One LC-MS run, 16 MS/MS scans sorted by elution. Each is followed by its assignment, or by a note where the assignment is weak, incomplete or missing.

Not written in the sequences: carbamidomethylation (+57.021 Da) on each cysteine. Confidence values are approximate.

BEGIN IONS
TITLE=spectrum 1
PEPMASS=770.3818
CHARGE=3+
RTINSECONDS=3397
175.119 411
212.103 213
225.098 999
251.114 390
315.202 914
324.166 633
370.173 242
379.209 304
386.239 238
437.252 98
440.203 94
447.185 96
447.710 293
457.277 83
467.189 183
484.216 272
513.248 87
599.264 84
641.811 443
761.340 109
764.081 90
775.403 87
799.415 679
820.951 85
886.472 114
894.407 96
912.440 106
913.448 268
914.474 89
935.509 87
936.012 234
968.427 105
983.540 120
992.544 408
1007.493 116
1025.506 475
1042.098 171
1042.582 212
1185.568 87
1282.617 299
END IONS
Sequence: not identified
Measured neutral mass: 2308.124 Da

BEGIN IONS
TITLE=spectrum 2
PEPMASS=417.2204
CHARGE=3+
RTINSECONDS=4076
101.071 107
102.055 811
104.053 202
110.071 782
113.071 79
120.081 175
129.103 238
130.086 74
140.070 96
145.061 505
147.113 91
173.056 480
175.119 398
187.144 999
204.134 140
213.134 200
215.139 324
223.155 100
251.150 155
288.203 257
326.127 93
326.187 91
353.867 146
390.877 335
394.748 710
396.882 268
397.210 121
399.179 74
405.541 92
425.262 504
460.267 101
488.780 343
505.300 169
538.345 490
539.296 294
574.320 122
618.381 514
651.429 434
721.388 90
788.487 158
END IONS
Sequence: no peptide assigned
Measured neutral mass: 1248.639 Da

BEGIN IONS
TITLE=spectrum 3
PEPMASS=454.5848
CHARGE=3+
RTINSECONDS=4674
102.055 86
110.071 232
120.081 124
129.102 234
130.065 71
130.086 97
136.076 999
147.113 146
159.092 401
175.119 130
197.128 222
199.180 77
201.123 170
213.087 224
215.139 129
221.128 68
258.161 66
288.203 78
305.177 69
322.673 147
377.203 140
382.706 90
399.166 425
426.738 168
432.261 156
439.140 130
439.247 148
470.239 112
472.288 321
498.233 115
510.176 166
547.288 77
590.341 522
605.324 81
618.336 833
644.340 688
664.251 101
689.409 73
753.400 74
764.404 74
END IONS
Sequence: RIGQYVPDWVK with an M+1 precursor
Probability correct: 90%
Calculated monoisotopic mass: 1359.7299 Da | Measured neutral mass: 1360.733 Da (M+1 peak)
Explained peaks:
129.102 y1-H2O
130.086 y1-NH3
136.076 immonium Y
147.113 y1
159.092 immonium W
197.128 internal-VP
213.087 internal-PD
322.673 y5++
399.166 internal-PDW
432.261 y3
498.233 internal-VPDW
547.288 y4
590.341 a5
618.336 b5
644.340 y5

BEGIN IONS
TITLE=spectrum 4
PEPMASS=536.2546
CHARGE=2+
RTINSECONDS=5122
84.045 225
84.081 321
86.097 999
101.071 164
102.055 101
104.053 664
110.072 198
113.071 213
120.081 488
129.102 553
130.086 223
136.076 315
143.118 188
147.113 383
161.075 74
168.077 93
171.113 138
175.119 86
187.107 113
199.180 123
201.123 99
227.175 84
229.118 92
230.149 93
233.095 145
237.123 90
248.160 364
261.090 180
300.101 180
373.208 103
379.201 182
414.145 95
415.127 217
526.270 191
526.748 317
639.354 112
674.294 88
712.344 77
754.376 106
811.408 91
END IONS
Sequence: QGMDLFMTK with an M+1 precursor
Probability correct: 90%
Calculated monoisotopic mass: 1069.4936 Da | Measured neutral mass: 1070.495 Da (M+1 peak)
Explained peaks:
84.045 immonium Q-NH3
84.081 immonium K-NH3
86.097 immonium L/I
101.071 a1
104.053 immonium M
120.081 immonium F
129.102 y1-H2O
130.086 y1-NH3
147.113 y1
168.077 b2-H2O
201.123 internal-DL-CO
229.118 internal-DL
230.149 y2-H2O
233.095 internal-MT
248.160 y2
300.101 b3-NH3
379.201 y3
414.145 b4-H2O
415.127 b4-NH3
526.270 y4
526.748 parent-H2O++
639.354 y5
674.294 b6-H2O
754.376 y6

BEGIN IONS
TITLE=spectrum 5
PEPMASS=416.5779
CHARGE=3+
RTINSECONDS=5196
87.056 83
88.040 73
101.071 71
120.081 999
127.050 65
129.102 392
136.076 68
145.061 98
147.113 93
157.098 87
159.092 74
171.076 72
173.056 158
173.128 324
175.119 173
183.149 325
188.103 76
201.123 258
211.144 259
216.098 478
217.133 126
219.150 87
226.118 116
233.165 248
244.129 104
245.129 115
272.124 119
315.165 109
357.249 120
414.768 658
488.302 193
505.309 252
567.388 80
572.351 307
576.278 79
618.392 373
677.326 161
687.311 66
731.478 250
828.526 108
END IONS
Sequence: DGVFPLLTTKR with an M+1 precursor
Probability correct: 90%
Calculated monoisotopic mass: 1245.7081 Da | Measured neutral mass: 1246.712 Da (M+1 peak)
Explained peaks:
88.040 a1
120.081 immonium F
129.102 internal-GV-CO
145.061 a2
157.098 internal-GV
173.056 b2
175.119 y1
183.149 internal-PL-CO
211.144 internal-PL
217.133 internal-FP-CO
244.129 a3
245.129 internal-FP
272.124 b3
414.768 y7++
488.302 y8++
505.309 y4
618.392 y5
731.478 y6
828.526 y7

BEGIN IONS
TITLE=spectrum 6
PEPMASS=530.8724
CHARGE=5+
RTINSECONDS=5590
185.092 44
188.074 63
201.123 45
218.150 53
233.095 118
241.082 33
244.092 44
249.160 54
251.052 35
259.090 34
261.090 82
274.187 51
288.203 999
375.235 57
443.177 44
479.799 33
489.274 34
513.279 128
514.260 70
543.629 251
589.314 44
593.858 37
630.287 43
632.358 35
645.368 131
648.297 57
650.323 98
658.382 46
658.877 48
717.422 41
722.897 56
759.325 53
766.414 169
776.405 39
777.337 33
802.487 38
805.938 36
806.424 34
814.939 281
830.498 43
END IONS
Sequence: no reliable match
Measured neutral mass: 2649.326 Da

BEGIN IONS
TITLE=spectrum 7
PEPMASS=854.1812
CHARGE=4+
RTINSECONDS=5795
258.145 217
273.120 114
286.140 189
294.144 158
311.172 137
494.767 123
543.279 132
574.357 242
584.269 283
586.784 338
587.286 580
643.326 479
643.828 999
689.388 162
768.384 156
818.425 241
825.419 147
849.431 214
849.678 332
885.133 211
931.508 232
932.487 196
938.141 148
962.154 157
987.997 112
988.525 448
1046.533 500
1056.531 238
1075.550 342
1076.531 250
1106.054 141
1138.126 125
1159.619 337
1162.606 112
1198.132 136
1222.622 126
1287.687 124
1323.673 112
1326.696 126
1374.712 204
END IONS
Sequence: no confident match
Measured neutral mass: 3412.696 Da

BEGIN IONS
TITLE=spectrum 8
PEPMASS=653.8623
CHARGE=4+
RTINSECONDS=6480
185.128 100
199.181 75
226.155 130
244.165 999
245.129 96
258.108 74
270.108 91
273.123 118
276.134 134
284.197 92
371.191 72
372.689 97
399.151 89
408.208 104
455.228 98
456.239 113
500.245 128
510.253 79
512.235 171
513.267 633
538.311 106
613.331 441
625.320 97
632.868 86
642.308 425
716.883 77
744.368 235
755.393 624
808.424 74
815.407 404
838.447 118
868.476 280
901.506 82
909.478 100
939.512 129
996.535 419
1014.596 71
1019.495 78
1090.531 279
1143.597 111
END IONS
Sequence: no reliable match
Measured neutral mass: 2611.420 Da

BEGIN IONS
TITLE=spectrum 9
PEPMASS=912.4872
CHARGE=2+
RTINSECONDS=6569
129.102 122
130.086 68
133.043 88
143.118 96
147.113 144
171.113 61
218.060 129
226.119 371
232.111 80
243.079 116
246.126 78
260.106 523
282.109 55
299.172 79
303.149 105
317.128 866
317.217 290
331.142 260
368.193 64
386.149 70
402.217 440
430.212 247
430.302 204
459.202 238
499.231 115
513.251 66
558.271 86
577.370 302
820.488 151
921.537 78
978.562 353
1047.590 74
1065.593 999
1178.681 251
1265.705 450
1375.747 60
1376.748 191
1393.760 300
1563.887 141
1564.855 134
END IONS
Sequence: no reliable match
Measured neutral mass: 1822.960 Da

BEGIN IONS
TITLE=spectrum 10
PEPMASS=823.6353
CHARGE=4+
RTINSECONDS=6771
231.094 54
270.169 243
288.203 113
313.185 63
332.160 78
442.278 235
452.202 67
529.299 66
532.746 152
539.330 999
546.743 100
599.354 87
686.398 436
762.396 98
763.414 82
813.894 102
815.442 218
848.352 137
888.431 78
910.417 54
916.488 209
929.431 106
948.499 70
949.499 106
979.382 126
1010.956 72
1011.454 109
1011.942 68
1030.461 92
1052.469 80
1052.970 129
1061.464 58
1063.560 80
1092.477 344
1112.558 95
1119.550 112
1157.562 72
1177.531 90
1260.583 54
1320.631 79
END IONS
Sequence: no peptide assigned
Measured neutral mass: 3290.512 Da

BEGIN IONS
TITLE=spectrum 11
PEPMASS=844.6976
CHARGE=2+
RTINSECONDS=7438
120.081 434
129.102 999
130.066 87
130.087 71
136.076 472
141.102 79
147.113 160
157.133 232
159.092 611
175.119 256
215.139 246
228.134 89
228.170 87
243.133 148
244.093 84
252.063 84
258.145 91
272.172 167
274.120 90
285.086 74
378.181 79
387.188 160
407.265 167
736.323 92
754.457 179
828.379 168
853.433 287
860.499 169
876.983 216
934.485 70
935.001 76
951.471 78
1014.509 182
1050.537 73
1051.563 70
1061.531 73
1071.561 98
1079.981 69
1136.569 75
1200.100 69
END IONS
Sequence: no peptide assigned
Measured neutral mass: 1687.381 Da

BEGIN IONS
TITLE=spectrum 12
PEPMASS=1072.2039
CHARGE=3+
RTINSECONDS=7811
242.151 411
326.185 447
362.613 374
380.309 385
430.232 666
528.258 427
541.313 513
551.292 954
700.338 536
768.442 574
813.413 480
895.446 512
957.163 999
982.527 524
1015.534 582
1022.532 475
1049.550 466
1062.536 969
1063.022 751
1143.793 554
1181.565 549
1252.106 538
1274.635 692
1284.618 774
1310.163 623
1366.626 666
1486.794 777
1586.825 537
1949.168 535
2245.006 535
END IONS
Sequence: unassigned
Measured neutral mass: 3213.590 Da

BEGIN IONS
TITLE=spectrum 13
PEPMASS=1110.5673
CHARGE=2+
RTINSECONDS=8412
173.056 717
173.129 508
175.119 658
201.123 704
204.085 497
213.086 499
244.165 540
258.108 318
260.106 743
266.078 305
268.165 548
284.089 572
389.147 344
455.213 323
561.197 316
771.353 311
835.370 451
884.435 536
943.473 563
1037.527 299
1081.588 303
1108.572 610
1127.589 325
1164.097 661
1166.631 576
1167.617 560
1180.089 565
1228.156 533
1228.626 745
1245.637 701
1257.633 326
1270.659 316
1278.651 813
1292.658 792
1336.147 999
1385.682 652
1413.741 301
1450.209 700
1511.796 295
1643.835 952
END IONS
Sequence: unidentified
Measured neutral mass: 2219.120 Da

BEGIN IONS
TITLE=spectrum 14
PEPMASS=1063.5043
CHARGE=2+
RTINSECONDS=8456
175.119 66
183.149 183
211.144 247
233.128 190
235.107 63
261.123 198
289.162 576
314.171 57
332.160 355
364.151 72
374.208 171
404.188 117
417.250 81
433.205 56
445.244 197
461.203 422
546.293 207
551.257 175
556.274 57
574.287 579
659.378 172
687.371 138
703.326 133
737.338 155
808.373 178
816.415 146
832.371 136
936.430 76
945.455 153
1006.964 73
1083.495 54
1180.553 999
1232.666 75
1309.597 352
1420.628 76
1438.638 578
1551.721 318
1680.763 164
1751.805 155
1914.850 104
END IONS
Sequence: none found
Measured neutral mass: 2124.994 Da

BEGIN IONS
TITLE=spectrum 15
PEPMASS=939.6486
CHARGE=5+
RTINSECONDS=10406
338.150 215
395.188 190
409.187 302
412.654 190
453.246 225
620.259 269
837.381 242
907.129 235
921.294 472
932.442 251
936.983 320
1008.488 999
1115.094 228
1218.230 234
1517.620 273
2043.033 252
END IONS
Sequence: no confident match
Measured neutral mass: 4693.207 Da

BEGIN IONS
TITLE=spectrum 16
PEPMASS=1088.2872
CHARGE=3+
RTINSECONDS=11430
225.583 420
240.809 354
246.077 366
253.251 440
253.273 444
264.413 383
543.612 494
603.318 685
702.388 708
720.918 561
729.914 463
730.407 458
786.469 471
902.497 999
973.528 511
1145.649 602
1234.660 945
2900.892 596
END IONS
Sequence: VEGPLPVVQLLETTLLNLVNFASLVATNAAR
Probability correct: 60%
Measured neutral mass: 3261.840 Da
Explained peaks:
603.318 y6
702.388 y7
902.497 y9
973.528 y10
1234.660 y12

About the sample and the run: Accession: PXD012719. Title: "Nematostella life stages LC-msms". The sample is from Nematostella vectensis. Protein cleavage by trypsin. MS2 spectra: HCD, acquired on Q Exactive.